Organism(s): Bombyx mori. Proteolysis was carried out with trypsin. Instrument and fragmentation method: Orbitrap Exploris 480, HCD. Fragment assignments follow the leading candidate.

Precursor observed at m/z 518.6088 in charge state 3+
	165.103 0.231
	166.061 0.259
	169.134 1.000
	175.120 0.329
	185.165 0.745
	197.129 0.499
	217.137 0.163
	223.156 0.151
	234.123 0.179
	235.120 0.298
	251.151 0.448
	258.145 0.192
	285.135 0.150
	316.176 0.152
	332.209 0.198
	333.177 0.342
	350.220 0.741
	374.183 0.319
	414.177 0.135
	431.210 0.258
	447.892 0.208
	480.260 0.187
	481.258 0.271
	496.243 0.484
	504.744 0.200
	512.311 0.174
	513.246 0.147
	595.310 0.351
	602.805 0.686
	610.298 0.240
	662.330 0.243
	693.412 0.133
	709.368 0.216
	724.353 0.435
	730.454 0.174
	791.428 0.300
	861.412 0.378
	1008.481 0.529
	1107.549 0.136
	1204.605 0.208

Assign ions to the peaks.
169.13: internal-PV-28, 185.17: a2, 197.13: internal-PV, 223.16: internal-LH-28, 235.12: internal-HP, 251.15: internal-LH, 258.15: y2-18, 285.14: internal-FH, 332.21: b3-18, 333.18: y3, 350.22: b3, 414.18: internal-FHE, 431.21: y7^2, 447.89: y11^3, 480.26: b8^2, 481.26: internal-HPVF, 496.24: y4, 504.74: y8^2, 513.25: internal-VFHE, 595.31: y5, 602.81: y10^2, 610.30: internal-PVFHE, 662.33: y11-18^2, 693.41: b6, 709.37: internal-PVFHEV, 724.35: y6, 861.41: y7, 1008.48: y8, 1107.55: y9, 1204.61: y10

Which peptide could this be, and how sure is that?
#1 VLHPVFHEVYGEK: very high